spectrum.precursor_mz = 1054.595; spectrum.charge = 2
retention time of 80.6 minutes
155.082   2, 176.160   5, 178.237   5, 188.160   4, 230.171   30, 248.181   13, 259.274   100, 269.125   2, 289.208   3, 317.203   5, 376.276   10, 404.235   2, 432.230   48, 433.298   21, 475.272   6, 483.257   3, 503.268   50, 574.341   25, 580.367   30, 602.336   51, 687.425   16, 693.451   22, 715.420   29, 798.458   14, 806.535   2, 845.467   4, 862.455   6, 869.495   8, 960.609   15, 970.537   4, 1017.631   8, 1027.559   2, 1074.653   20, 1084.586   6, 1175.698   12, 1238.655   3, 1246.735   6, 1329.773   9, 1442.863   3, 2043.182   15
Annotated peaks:
155.082: internal GP
230.171: tag ion
269.125: internal GGPG
289.208: a1
317.203: b1
376.276: y1
404.235: a2
432.230: b2
433.298: y2
475.272: a3
503.268: b3
574.341: a4
580.367: y3
602.336: b4
687.425: a5
693.451: y4
715.420: b5
798.458: b6-CH4SO
806.535: y5
862.455: b6
869.495: b7-CH4SO
960.609: y7
970.537: b8-CH4SO
1017.631: y8
1027.559: b9-CH4SO
1074.653: y9
1084.586: b10-CH4SO
1175.698: y10
1238.655: b12-CH4SO
1246.735: y11
1329.773: y12-CH4SO
1442.863: y13-CH4SO
Call: [TMT6plex]-SDAVIM[Oxidation]ATGGPGIIFGK[TMT6plex]
Reliability: very high
Could also be: none
Modified residues: a TMT 6/10/11-plex tag on the N-terminus, oxidation on M6 and a TMT 6/10/11-plex tag on K17
Monoisotopic mass: 2107.1753 Da
Bonds covered: 15 of 16
Source protein: Succinate dehydrogenase flavoprotein subunit (sdhA, P08065)
Protein positions: 189-205
Neutral mass: 2107.175 Da

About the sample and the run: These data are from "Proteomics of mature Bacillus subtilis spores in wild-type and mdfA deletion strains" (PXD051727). Derived from Bacillus subtilis PY79. The sample: strain: PY79; material: mature spores; extract: high pH reversed-phase peptide fraction; fraction: 7. Peptides were produced with trypsin as the protease. The measurements were made on Orbitrap Fusion.